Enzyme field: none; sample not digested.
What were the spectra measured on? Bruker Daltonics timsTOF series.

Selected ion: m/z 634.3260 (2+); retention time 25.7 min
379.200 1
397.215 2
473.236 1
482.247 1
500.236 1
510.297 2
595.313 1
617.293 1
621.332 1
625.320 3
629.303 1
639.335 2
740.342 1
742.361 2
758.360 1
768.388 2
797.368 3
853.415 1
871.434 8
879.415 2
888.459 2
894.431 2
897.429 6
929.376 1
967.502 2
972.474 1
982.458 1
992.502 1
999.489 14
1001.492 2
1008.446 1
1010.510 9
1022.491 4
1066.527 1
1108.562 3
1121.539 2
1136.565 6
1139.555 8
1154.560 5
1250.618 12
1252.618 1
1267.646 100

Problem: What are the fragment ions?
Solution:
* 1267.646 = prec
* 999.489 = b8
* 1010.510 = y8
* 1139.555 = y9
* 871.434 = b7
* 897.429 = y7
* 1136.565 = b9
* 625.320 = prec-H2O^2+
* 1108.562 = a9
* 639.335 = y5
* 768.388 = y6
* 879.415 = y7-H2O
* 397.215 = y3
* 1121.539 = y9-H2O
* 510.297 = y4
* 379.200 = y3-H2O
* 853.415 = b7-H2O
* 482.247 = b4-H2O
* 621.332 = y5-H2O
* 629.303 = b5
* 992.502 = y8-H2O
* 758.360 = b6
* 500.236 = b8^2+
* 740.342 = b6-H2O
* 982.458 = b8-NH3

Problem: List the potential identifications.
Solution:
* KELEEELQHL (prob. 0.99)

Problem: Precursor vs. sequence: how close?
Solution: Error in ppm: -6.4 (calculated m/z 634.3301).

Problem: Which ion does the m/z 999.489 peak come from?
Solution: Identity of m/z 999.489: b8 - the first 8 residues (KELEEELQ), charge 1+.